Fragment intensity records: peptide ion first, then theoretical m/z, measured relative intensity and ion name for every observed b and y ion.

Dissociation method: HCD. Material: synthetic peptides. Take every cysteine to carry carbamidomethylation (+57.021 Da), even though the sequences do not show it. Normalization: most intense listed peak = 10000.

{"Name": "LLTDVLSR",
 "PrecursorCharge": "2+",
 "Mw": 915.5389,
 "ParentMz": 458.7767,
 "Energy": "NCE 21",
 "msms": [[803.462, 800, "y7"], [690.378, 10000, "y6"], [589.330, 1200, "y5"], [542.318, 200, "b5"], [474.303, 600, "y4"], [443.250, 200, "b4"], [402.235, 200, "y7^2"], [375.235, 700, "y3"], [345.693, 400, "y6^2"], [328.223, 400, "b3"], [262.151, 300, "y2"], [227.175, 3301, "b2"]]}

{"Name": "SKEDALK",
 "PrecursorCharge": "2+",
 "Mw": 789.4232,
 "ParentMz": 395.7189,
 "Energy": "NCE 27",
 "msms": [[703.398, 300, "y6"], [644.325, 1200, "b6"], [575.304, 10000, "y5"], [531.241, 1200, "b5"], [460.204, 1200, "b4"], [446.261, 1600, "y4"], [352.203, 2200, "y6^2"], [345.177, 500, "b3"], [331.234, 1600, "y3"], [260.197, 1200, "y2"], [216.134, 2300, "b2"], [147.113, 4700, "y1"]]}

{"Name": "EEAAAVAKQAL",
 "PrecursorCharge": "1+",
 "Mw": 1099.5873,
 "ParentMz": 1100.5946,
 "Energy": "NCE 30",
 "msms": [[969.500, 5000, "b10"], [898.463, 8101, "b9"], [842.509, 700, "y9"], [771.472, 700, "y8"], [770.404, 1200, "b8"], [700.435, 800, "y7"], [642.309, 3701, "b7"], [629.398, 1801, "y6"], [571.272, 7900, "b6"], [530.330, 6099, "y5"], [472.204, 10000, "b5"], [459.293, 7100, "y4"], [401.167, 3501, "b4"], [331.198, 1200, "y3"], [330.130, 3501, "b3"], [259.092, 800, "b2"], [132.102, 400, "y1"]]}

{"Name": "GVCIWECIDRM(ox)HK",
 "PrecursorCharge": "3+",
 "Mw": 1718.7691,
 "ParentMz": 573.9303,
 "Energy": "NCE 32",
 "msms": [[975.450, 800, "y7"], [782.347, 8198, "y11^2"], [702.335, 5000, "y5"], [645.790, 10000, "y9^2"], [587.308, 1400, "y4"], [552.750, 1600, "y8^2"], [488.229, 700, "y7^2"], [317.128, 3999, "b3"], [284.172, 500, "y2"], [157.097, 2500, "b2"], [147.113, 2200, "y1"]]}

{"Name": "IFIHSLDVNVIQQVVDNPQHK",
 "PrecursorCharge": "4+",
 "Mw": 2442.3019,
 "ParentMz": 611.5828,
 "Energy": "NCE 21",
 "msms": [[1251.710, 100, "b11"], [1138.625, 700, "b10"], [1064.548, 100, "y9"], [1039.557, 1600, "b9"], [936.490, 200, "y8"], [925.514, 900, "b8"], [866.952, 400, "y15^2"], [837.421, 400, "y7"], [826.446, 1400, "b7"], [809.439, 300, "y14^2"], [777.413, 1400, "y20^3"], [766.406, 100, "b20^3"], [759.905, 3301, "y13^2"], [754.417, 200, "b13^2"], [738.353, 400, "y6"], [728.390, 2000, "y19^3"], [711.419, 100, "b6"], [702.883, 2900, "y12^2"], [690.696, 200, "y18^3"], [690.388, 100, "b12^2"], [653.349, 10000, "y11^2"], [626.358, 500, "b11^2"], [623.326, 300, "y5"], [598.335, 100, "b5"], [596.807, 5000, "y10^2"], [569.816, 2600, "b10^2"], [539.962, 500, "y14^3"], [532.778, 900, "y9^2"], [520.282, 3201, "b9^2"], [511.303, 200, "b4"], [509.283, 200, "y4"], [506.939, 900, "y13^3"], [468.925, 400, "y12^3"], [468.749, 300, "y8^2"], [463.261, 700, "b8^2"], [435.902, 1300, "y11^3"], [419.214, 300, "y7^2"], [413.727, 700, "b7^2"], [398.207, 300, "y10^3"], [312.167, 200, "y5^2"], [261.160, 600, "b2"]]}

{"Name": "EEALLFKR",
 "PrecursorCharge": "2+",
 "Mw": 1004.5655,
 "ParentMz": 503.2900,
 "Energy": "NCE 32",
 "msms": [[876.530, 600, "y7"], [747.488, 6201, "y6"], [676.450, 4199, "y5"], [563.366, 10000, "y4"], [450.282, 1100, "y3"], [443.214, 200, "b4"], [438.769, 900, "y7^2"], [374.247, 2800, "y6^2"], [338.729, 1200, "y5^2"], [330.130, 1400, "b3"], [303.214, 400, "y2"], [282.187, 700, "y4^2"], [259.092, 2700, "b2"], [175.119, 100, "y1"]]}

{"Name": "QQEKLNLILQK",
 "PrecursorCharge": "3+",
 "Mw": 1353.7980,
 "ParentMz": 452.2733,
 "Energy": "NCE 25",
 "msms": [[854.473, 100, "b7"], [841.551, 400, "y7"], [728.466, 1000, "y6"], [627.346, 100, "b5"], [614.424, 1899, "y5"], [613.877, 400, "y10^2"], [549.848, 2600, "y9^2"], [501.340, 5898, "y4"], [485.326, 1899, "y8^2"], [484.282, 300, "b8^2"], [427.740, 300, "b7^2"], [421.279, 300, "y7^2"], [388.255, 10000, "y3"], [364.737, 200, "y6^2"], [307.715, 400, "y5^2"], [275.171, 1400, "y2"], [257.124, 400, "b2"], [251.173, 800, "y4^2"], [194.631, 300, "y3^2"], [147.113, 2300, "y1"]]}

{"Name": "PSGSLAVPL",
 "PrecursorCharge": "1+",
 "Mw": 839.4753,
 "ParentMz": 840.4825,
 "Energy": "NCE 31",
 "msms": [[612.335, 4700, "b7"], [513.267, 10000, "b6"], [442.230, 1899, "b5"], [329.146, 2600, "b4"], [328.223, 400, "y3"], [242.114, 1200, "b3"], [229.155, 700, "y2"], [185.092, 300, "b2"]]}

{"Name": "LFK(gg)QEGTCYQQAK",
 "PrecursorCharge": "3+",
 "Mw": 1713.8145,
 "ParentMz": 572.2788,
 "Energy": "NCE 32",
 "msms": [[1212.531, 900, "y10"], [1084.473, 2900, "y9"], [955.430, 4299, "y8"], [898.409, 2700, "y7"], [817.420, 600, "b6"], [801.372, 1100, "y12^2"], [797.361, 8501, "y6"], [760.399, 700, "b5"], [727.838, 2400, "y11^2"], [637.330, 10000, "y5"], [631.356, 700, "b4"], [503.298, 2300, "b3"], [474.267, 3601, "y4"], [449.708, 500, "y7^2"], [399.184, 1600, "y6^2"], [346.208, 3000, "y3"], [261.160, 2700, "b2"], [218.150, 3101, "y2"], [147.113, 2900, "y1"]]}